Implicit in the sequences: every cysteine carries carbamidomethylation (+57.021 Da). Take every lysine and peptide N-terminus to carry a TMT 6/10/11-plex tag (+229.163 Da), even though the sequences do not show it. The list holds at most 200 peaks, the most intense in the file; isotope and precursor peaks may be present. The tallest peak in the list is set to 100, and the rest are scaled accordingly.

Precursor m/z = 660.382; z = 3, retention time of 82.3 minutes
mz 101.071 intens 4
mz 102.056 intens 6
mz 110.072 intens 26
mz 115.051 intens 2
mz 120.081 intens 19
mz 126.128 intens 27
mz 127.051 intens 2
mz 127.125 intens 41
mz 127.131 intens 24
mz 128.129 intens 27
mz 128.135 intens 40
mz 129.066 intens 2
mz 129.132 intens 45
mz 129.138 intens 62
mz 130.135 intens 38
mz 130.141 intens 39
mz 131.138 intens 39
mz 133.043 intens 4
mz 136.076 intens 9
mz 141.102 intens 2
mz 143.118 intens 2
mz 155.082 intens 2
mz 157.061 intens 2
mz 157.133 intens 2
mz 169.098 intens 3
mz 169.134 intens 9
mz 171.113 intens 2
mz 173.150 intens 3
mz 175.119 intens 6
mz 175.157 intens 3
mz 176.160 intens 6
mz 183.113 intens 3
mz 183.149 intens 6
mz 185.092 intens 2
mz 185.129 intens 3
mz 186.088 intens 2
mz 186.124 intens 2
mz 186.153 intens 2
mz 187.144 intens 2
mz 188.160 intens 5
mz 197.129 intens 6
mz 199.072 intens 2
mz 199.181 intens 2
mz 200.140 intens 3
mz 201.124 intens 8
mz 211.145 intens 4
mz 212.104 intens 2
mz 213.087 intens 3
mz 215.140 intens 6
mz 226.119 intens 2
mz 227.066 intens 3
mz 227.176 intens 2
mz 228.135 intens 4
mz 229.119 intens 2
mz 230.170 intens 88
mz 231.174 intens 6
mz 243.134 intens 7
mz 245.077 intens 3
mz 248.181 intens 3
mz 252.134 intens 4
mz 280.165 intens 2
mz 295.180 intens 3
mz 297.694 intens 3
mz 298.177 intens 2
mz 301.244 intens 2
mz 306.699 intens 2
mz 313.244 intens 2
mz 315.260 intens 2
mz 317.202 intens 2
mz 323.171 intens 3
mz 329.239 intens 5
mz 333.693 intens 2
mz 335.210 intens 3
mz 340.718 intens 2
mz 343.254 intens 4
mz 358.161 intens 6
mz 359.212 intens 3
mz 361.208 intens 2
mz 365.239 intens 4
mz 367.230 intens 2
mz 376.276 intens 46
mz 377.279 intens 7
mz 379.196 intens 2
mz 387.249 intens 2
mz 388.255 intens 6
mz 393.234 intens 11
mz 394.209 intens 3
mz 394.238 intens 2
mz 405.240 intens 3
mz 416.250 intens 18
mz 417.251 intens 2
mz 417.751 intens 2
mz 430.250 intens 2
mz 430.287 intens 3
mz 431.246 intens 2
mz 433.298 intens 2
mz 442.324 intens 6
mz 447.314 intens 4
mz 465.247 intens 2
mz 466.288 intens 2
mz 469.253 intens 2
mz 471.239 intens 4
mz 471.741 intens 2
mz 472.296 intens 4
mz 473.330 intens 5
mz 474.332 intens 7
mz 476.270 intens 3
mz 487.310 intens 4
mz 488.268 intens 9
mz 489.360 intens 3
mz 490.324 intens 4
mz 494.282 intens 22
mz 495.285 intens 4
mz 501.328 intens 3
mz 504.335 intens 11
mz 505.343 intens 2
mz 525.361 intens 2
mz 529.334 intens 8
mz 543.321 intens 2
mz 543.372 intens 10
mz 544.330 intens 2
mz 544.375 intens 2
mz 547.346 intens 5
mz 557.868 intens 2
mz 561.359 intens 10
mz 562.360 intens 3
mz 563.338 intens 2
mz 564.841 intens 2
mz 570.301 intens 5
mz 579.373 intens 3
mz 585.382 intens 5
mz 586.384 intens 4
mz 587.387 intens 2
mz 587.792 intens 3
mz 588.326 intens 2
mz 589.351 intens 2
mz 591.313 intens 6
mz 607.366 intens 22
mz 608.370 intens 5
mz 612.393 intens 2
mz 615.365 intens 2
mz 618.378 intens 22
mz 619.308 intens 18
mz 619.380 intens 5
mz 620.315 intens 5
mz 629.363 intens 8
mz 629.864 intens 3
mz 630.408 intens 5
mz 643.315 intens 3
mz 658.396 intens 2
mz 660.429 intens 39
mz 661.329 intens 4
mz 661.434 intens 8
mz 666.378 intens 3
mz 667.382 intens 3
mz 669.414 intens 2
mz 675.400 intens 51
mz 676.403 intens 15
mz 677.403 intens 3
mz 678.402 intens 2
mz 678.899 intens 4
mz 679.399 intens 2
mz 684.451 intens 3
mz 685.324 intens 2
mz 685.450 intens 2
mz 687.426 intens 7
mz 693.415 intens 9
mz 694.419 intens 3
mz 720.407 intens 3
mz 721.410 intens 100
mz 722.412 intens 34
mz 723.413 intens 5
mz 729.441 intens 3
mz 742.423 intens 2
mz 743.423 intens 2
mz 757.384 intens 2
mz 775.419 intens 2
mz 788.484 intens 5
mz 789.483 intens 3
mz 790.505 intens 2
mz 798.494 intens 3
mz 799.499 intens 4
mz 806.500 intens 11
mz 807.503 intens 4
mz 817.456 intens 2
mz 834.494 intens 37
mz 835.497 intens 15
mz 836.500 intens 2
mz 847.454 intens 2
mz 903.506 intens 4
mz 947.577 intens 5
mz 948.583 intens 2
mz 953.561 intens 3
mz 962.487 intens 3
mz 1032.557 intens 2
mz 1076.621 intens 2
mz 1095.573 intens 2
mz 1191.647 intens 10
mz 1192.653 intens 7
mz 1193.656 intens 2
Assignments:
376.28 y1+
504.34 y2+
561.36 y3+
618.38 y4+
675.40 y5+
788.48 y6+
903.51 y7+
1032.56 y8+
743.42 y12++
393.23 b1+
494.28 b2+
607.37 b3+
721.41 b4+
834.49 b5+
947.58 b6+
1076.62 b7+
1191.65 b8+
487.31 y2-NH3+
544.33 y3-NH3+
476.27 b2-H2O+
589.35 b3-H2O+
365.24 a1+
466.29 a2+
579.37 a3+
693.42 a4+
806.50 a5+
115.05 int. GG
143.12 int. IG-CO
171.11 int. IG
186.09 int. GQ
187.14 int. TL-CO
197.13 int. TL-H2O
199.18 int. IL-CO
200.14 int. LN-CO
201.12 int. DI-CO
215.14 int. TL
227.07 int. ED-H2O
227.18 int. IL
228.14 int. LN
229.12 int. DI
243.13 int. LE
245.08 int. ED
358.16 int. LED
101.07 immonium Q
102.06 immonium E
136.08 immonium Y
230.17 whole tag
126.13 reporter
127.13 reporter
127.13 reporter
128.13 reporter
128.14 reporter
129.13 reporter
129.14 reporter
130.14 reporter
130.14 reporter
131.14 reporter
231.17 whole tag M+1
377.28 y1+ M+1
394.24 b1+ M+1
495.29 b2+ M+1
505.34 y2+ M+1
562.36 y3+ M+1
608.37 b3+ M+1
619.38 y4+ M+1
676.40 y5+ M+1
677.40 y5+ M+2
678.40 y5+ M+3
694.42 a4+ M+1
722.41 b4+ M+1
723.41 b4+ M+2
789.48 y6+ M+1
807.50 a5+ M+1
835.50 b5+ M+1
836.50 b5+ M+2
948.58 b6+ M+1
1192.65 b8+ M+1
1193.66 b8+ M+2
ID: YTLNILEDIGGGQK
Estimated confidence: 99%
Mods: only the fixed ones | Formula: C83[13C]8H149N19[15N]2O27 | Monoisotopic mass: 1978.1141 Da | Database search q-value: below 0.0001 | Protein match: Plastin-2 (Lcp1, Q61233) | Protein positions: 502-515 | Organism: Mus musculus | Residues whose order the peaks leave open: none

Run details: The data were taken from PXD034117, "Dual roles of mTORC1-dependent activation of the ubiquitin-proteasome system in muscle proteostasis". The origin of the sample is Mus musculus. Enzyme used for proteolysis: trypsin. Instrument | Q Exactive HF.